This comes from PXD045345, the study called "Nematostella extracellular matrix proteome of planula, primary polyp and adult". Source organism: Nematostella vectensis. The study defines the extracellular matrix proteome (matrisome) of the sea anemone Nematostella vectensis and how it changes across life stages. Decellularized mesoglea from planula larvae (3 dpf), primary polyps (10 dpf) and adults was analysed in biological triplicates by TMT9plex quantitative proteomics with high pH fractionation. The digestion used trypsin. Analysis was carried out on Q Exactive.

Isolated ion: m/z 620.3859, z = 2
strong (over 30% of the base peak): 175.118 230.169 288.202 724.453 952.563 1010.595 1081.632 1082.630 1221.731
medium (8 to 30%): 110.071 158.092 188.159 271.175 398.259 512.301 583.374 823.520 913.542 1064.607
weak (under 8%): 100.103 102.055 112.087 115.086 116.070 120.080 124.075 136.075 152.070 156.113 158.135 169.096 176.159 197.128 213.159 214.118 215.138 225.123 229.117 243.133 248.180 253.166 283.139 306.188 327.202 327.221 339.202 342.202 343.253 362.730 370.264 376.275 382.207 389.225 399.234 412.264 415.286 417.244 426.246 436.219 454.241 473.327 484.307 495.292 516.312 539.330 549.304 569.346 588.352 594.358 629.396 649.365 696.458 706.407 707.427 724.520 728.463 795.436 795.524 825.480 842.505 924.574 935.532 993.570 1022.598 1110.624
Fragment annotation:
175.118,y_1
288.202,y_2
417.244,y_3
516.312,y_4
629.396,y_5
728.463,y_6
842.505,y_7
913.542,y_8
327.221,b_1
398.259,b_2
512.301,b_3
724.453,b_5
823.520,b_6
952.563,b_7
158.092,y_1-NH3
271.175,y_2-NH3
399.234,y_3-H2O
825.480,y_7-NH3
707.427,b_5-NH3
935.532,b_7-NH3
370.264,a_2
484.307,a_3
696.458,a_5
795.524,a_6
924.574,a_7
213.159,int(VL)
214.118,int(NV)
215.138,int(EL-CO)
225.123,int(EL-H2O)
229.117,int(VE)
243.133,int(EL)
327.202,int(NVL)
342.202,int(LVE)
102.055,imm E
112.087,imm R-NH3
230.169,intact tag
Proposed sequence: (tmt)-PANVLVELR
Match confidence: secure
Matched intensity: 56%; Backbone bonds with an ion: 8 of 8; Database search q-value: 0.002; Precursor neutral mass: 1238.757 Da